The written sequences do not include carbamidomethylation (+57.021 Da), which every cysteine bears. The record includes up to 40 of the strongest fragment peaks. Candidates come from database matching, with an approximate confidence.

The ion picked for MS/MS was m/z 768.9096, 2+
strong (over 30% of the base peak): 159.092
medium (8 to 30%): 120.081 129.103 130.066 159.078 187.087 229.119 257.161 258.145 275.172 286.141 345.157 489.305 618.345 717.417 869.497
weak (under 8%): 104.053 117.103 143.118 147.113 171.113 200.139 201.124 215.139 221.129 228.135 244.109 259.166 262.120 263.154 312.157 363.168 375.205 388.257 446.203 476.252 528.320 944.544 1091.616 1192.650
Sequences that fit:
  TGWTFNLVETIQK	99%
PTMs: none
Chemical formula: C71H109N17O21
Calculated monoisotopic mass: 1535.7984 Da
Precursor error: +4.1 ppm
Matched intensity: 69%
Backbone bonds with an ion: 10 of 12
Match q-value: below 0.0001
Peak labels: {"imm(F)": 120.081, "y1-H2O": 129.103, "y1": 147.113, "b2": 159.078, "imm(W)": 159.092, "int NL-CO": 200.139, "int VE-CO": 201.124, "int TI": 215.139, "int NL": 228.135, "int VE": 229.119, "int GW": 244.109, "y2-H2O": 257.161, "y2-NH3": 258.145, "int FN": 262.120, "y2": 275.172, "b3": 345.157, "int TFN": 363.168, "int FNL": 375.205, "y3": 388.257, "b4": 446.203, "int TFNL": 476.252, "y4": 489.305, "y5": 618.345, "y6": 717.417, "y8": 944.544, "y9": 1091.616, "y10": 1192.650}

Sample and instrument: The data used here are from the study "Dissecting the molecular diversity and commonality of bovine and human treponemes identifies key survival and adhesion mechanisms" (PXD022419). Conditions of this sample: material: cell pellet. Digestion was done with trypsin. Data were collected on Q Exactive.